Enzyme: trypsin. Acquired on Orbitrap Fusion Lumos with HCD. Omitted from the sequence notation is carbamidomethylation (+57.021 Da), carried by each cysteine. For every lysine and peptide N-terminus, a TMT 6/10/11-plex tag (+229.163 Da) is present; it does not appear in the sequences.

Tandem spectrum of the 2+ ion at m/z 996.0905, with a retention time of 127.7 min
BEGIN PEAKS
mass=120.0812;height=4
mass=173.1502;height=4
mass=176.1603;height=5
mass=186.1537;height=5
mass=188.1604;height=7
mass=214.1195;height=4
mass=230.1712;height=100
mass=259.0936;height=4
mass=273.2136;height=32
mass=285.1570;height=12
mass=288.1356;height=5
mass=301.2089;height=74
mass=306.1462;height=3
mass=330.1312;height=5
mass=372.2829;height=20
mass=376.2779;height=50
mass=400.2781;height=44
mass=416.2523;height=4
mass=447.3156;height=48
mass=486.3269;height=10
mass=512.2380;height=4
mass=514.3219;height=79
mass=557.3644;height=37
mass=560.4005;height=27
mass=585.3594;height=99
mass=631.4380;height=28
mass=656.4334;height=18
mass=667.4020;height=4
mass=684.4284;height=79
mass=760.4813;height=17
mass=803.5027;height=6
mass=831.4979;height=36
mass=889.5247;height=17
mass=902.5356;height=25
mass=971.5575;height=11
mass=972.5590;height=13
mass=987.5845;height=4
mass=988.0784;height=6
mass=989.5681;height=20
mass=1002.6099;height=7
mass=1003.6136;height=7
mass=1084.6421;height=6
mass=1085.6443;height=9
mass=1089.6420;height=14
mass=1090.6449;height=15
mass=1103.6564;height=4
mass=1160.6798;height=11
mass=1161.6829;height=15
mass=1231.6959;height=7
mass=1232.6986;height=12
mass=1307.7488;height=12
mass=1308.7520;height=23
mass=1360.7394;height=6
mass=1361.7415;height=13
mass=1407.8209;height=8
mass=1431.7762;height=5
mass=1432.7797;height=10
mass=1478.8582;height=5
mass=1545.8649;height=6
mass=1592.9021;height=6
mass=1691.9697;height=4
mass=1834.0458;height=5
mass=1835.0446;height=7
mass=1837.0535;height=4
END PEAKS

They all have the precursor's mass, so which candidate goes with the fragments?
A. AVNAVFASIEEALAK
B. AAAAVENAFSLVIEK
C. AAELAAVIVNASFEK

Answer: A

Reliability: firm
Peak identities:
376.2779 y1
447.3156 y2
560.4005 y3
631.4380 y4
760.4813 y5
889.5247 y6
1002.6099 y7
1089.6420 y8
1160.6798 y9
1307.7488 y10
301.2089 b1
400.2781 b2
514.3219 b3
585.3594 b4
684.4284 b5
831.4979 b6
902.5356 b7
989.5681 b8
1231.6959 b10
1360.7394 b11
1431.7762 b12
667.4020 b5-17
971.5575 b8-18
1084.6421 b9-18
273.2136 a1
372.2829 a2
486.3269 a3
557.3644 a4
656.4334 a5
803.5027 a6
987.5845 parent-17^2
214.1195 internal VN
259.0936 internal EE
285.1570 internal VNA
288.1356 internal FAS-18
306.1462 internal FAS
330.1312 internal EEA
120.0812 Imm-F
230.1712 whole tag
972.5590 b8-18 M+1
988.0784 parent-17^2 M+1
1003.6136 y7 M+1
1090.6449 y8 M+1
1161.6829 y9 M+1